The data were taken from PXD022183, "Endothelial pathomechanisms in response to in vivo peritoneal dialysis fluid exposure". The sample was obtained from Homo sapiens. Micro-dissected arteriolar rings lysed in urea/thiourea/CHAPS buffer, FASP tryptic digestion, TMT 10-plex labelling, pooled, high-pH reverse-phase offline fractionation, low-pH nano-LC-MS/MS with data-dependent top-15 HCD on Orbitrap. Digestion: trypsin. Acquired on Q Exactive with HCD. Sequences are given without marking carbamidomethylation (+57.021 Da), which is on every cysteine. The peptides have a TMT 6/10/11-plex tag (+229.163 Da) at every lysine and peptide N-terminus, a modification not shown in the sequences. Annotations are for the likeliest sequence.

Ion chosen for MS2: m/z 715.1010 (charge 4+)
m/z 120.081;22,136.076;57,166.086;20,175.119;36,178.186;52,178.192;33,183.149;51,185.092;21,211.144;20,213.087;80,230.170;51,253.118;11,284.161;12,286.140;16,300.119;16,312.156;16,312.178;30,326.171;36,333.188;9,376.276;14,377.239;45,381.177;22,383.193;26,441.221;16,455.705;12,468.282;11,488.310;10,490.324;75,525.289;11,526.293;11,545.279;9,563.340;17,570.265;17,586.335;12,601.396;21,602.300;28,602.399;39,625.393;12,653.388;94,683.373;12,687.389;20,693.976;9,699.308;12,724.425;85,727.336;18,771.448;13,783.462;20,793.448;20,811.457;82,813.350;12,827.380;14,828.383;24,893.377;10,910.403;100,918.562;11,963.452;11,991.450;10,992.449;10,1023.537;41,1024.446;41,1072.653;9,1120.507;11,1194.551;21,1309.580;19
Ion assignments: 175.119 -> y1+ +R, 312.178 -> y2+ +H, 441.221 -> y3+ +E, 570.265 -> y4+ +E, 699.308 -> y5+ +E, 813.350 -> y6+ +N, 910.403 -> y7+ +P, 455.705 -> y7++, 1024.446 -> y8+ +N, 1194.551 -> y10+ +GL, 1309.580 -> y11+ +D, 377.239 -> b1+ +F, 490.324 -> b2+ +L, 653.388 -> b3+ +Y, 724.425 -> b4+ +A, 811.457 -> b5+ +S, 1023.537 -> b7+ +PD, 893.377 -> y7-NH3+, 1120.507 -> y9-NH3+, 793.448 -> b5-H2O+, 625.393 -> a3+, 783.462 -> a5+, 183.149 -> internal PI-CO, 185.092 -> internal SP, 211.144 -> internal PI, 213.087 -> internal PD, 286.140 -> internal IDG, 300.119 -> internal SPD, 312.156 -> internal PDV, 326.171 -> internal PID, 383.193 -> internal PIDG, 120.081 -> imm. F, 136.076 -> imm. Y, 230.170 -> tag ion
Assignment: FLYASPDVSEPIDGLNPNEEEHR
Confidence: near certain, 99%
Could also be: none in contention
Modifications: only the fixed ones
Elemental formula: C123[13C]4H190N31[15N]O43
Precursor mass error: -0.7 ppm
Bonds covered: 16 of 22
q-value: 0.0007
Protein: Platelet glycoprotein 4 (CD36, P16671)
Residues: 346-368
Protein's organism: Homo sapiens
Specificity: one end was not made by the enzyme
Order taken from the database: P6-D7, V8-I12, G14-L15